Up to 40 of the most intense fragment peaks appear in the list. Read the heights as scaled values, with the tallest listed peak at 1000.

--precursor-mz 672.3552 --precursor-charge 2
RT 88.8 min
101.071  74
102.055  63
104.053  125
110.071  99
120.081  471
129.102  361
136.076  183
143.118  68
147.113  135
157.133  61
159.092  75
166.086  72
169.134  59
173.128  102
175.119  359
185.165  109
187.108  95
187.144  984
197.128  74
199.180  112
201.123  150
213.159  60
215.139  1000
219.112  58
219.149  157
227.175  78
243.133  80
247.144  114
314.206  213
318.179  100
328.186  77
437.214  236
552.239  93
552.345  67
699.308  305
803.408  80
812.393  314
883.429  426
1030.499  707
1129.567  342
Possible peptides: {"TLVFAIFDFDR": 0.99}
Modified residues: none; Precursor error: +2.8 ppm; Neutral mass: 1342.696 Da; Order not shown by the fragments: T1-L2, F9-D10
Ion assignments:
101.071  74 ?
102.055  63 ?
104.053  125 ?
110.071  99 ?
120.081  471 immonium F
129.102  361 ?
136.076  183 ?
143.118  68 ?
147.113  135 ?
157.133  61 ?
159.092  75 ?
166.086  72 ?
169.134  59 ?
173.128  102 ?
175.119  359 y1
185.165  109 internal-LV-CO
187.108  95 ?
187.144  984 a2
197.128  74 b2-H2O
199.180  112 ?
201.123  150 ?
213.159  60 internal-LV
215.139  1000 b2
219.112  58 internal-FA
219.149  157 internal-VF-CO
227.175  78 ?
243.133  80 ?
247.144  114 internal-VF
314.206  213 b3
318.179  100 internal-VFA
328.186  77 ?
437.214  236 y3
552.239  93 y4
552.345  67 ?
699.308  305 y5
803.408  80 ?
812.393  314 y6
883.429  426 y7
1030.499  707 y8
1129.567  342 y9

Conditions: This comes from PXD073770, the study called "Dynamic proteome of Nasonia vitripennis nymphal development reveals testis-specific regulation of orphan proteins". The sample was sourced from Nasonia vitripennis. Digestion protease: trypsin. Instrument: Q Exactive HF.